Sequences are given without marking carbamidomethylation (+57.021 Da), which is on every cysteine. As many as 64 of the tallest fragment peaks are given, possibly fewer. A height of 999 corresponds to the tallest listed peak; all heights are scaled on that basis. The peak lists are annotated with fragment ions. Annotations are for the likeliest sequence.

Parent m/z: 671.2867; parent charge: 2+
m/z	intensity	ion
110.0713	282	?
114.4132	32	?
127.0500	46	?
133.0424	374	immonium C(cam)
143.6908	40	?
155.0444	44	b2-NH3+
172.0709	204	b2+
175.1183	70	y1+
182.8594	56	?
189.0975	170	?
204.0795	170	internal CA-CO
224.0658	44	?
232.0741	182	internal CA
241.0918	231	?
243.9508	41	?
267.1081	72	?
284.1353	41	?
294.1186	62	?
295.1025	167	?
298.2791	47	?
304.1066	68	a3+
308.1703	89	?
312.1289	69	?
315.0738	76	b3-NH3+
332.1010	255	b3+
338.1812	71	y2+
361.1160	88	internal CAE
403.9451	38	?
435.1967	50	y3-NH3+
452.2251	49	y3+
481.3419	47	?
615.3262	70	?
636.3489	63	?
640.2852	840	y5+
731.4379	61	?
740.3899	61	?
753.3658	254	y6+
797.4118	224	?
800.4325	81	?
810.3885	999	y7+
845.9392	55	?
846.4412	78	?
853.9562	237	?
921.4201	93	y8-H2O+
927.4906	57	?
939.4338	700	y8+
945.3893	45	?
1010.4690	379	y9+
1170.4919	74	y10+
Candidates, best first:
1) GNCAEGLGMNYR (confident)
Molecular formula: C53H84N18O19S2
Monoisotopic mass: 1340.5602 Da
Explained intensity: 66%
From protein: Prothrombin (F2, F7BFJ1)
Location: 107-118
Termini: one end was not made by the enzyme

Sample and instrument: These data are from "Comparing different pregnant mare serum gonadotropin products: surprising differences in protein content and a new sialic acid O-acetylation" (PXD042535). Organism: Equus caballus. Sample details: material: pregnant mare serum gonadotropin product; product: company D. Digested with trypsin. MS/MS acquired on Q Exactive.